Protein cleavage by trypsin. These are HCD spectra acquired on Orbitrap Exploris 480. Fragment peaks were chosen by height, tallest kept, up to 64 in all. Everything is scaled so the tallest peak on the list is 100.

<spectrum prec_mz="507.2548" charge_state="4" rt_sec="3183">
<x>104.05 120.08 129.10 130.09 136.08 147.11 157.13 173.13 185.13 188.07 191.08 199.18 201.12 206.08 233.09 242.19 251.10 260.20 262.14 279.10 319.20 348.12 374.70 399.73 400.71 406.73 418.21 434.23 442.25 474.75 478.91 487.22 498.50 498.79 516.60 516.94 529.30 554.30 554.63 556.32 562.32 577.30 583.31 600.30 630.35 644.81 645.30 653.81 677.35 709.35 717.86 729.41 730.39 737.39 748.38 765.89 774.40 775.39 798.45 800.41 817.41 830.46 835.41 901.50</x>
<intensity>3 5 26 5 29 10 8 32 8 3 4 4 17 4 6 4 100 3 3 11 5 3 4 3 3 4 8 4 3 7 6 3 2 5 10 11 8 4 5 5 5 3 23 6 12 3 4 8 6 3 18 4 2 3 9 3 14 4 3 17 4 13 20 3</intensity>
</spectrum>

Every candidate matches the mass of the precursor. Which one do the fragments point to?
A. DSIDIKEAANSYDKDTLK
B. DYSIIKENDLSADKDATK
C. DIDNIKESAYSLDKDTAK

B (DYSIIKENDLSADKDATK).

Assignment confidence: 99%
Annotated peaks:
147.11,y1
319.20,y3
434.23,y4
562.32,y5
677.35,y6
748.38,y7
374.70,y7++
835.41,y8
418.21,y8++
474.75,y9++
653.81,y12++
717.86,y13++
478.91,y13+++
774.40,y14++
516.60,y14+++
554.30,y15+++
583.31,y16+++
279.10,b2
129.10,y1-H2O
130.09,y1-NH3
644.81,y12-H2O++
348.12,b3-H2O
251.10,a2
173.13,internal SI-CO
201.12,internal SI
242.19,internal IK
487.22,internal KEND
136.08,immonium Y
516.94,y14+++ isotope
554.63,y15+++ isotope
645.30,y12-H2O++ isotope
Probable co-eluting peptide: LATVTPGDLK, charge 2, m/z 507.79; its peaks: b2 185.13, y2 260.20, y5 529.30, y6 630.35, y7 729.41, y8 830.46, y9 901.50